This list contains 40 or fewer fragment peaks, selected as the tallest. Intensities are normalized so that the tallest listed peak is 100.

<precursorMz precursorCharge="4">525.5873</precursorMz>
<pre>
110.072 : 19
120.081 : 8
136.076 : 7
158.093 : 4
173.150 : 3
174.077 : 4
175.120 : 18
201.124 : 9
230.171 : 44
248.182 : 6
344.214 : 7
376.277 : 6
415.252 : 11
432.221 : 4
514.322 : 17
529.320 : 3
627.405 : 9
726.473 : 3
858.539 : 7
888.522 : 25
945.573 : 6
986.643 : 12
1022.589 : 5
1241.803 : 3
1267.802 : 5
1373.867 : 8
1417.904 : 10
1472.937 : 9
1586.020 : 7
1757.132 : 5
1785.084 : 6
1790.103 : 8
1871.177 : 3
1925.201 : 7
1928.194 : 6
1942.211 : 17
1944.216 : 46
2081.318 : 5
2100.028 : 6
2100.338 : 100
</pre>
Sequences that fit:
- [TMT6plex]-NAVIVAK[TMT6plex]SPASAK[TMT6plex]R | 99%
PTMs: a TMT 6/10/11-plex tag on the N-terminus, a TMT 6/10/11-plex tag on K7 and a TMT 6/10/11-plex tag on K13
Calculated monoisotopic mass: 2098.3195 Da
Mass error: +0.3 ppm
Bond coverage: 8 of 13
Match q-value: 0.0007
Protein: Phosphoribosyl pyrophosphate synthase-associated protein 2 (PRPSAP2, O60256)
Measured neutral mass: 2098.320 Da
Order not shown by the fragments: A6-K7, P9-K13
Peak annotations:
<pre>
110.072 : 19 ?
120.081 : 8 ?
136.076 : 7 ?
158.093 : 4 y1-NH3
173.150 : 3 ?
174.077 : 4 ?
175.120 : 18 y1
201.124 : 9 ?
230.171 : 44 tag ion
248.182 : 6 ?
344.214 : 7 b1
376.277 : 6 ?
415.252 : 11 b2
432.221 : 4 ?
514.322 : 17 b3
529.320 : 3 ?
627.405 : 9 b4
726.473 : 3 b5
858.539 : 7 y6
888.522 : 25 ?
945.573 : 6 y7
986.643 : 12 ?
1022.589 : 5 ?
1241.803 : 3 b8
1267.802 : 5 ?
1373.867 : 8 y9
1417.904 : 10 ?
1472.937 : 9 y10
1586.020 : 7 y11
1757.132 : 5 ?
1785.084 : 6 ?
1790.103 : 8 ?
1871.177 : 3 ?
1925.201 : 7 ?
1928.194 : 6 ?
1942.211 : 17 ?
1944.216 : 46 ?
2081.318 : 5 ?
2100.028 : 6 ?
2100.338 : 100 ?
</pre>

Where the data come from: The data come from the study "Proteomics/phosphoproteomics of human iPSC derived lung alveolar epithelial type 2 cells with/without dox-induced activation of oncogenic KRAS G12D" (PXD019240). The sample was obtained from Homo sapiens. Sample details: strain: iPSC line with NKX2-1 GFP and SFTPC tdTomato reporters; material: iPSC-derived alveolar epithelial type 2 cells; genotype: doxycycline-inducible KRAS G12D in AAVS1; extract: whole proteome; tmt mix: doxycycline vs vehicle. Digestion protease: trypsin. Instrument = Q Exactive HF-X. Fragments with a clear isotope pattern were recalculated as singly charged ions.